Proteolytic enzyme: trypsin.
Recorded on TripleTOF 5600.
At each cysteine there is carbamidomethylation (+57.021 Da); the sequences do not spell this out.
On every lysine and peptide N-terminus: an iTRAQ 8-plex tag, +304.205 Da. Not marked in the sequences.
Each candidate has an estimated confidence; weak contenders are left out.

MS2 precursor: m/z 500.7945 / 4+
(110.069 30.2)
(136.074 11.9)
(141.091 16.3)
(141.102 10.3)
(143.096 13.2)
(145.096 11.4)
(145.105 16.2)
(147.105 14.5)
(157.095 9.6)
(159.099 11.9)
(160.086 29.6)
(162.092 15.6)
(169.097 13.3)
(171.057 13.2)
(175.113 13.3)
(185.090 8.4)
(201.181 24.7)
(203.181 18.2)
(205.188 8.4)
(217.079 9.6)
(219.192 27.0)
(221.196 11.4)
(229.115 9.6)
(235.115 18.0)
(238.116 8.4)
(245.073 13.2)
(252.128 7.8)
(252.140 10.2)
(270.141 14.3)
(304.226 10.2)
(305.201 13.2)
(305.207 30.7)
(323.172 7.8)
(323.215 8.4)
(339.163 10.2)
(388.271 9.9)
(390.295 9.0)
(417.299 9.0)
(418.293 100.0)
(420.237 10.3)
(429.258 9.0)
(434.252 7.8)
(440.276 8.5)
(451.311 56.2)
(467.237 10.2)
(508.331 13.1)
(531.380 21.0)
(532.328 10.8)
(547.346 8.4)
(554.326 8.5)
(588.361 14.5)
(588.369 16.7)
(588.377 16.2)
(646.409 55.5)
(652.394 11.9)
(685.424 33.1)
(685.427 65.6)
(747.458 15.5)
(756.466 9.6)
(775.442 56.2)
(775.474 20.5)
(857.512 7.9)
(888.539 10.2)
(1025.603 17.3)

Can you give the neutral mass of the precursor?
1999.149 Da, i.e. (m/z − 1.00728) × 4.

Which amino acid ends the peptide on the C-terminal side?
K, lysine.

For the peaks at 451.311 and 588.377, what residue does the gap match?
A gap of 137.066 fits histidine (H), residue mass 137.059.

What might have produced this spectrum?
- LLDELSPATAPHK (99%)

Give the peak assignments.
* 451.31 = y1
* 588.38 = y2
* 685.43 = y3
* 756.47 = y4
* 857.51 = y5
* 429.26 = y5++
* 1025.60 = y7
* 418.29 = b1
* 531.38 = b2
* 646.41 = b3
* 775.44 = b4
* 888.54 = b5
* 390.30 = a1
* 747.46 = a4
* 141.10 = int PA-CO
* 157.10 = int SP-CO
* 169.10 = int PA
* 185.09 = int SP
* 110.07 = imm H

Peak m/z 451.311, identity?
mz=451.311; ion=y1; description=the last residue (K), charge 1+

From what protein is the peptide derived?
Ferrochelatase, mitochondrial (Fech, P22315), residues 145 to 157.

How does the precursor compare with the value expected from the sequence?
From the calculated m/z, 500.7964, an error of -3.7 ppm follows.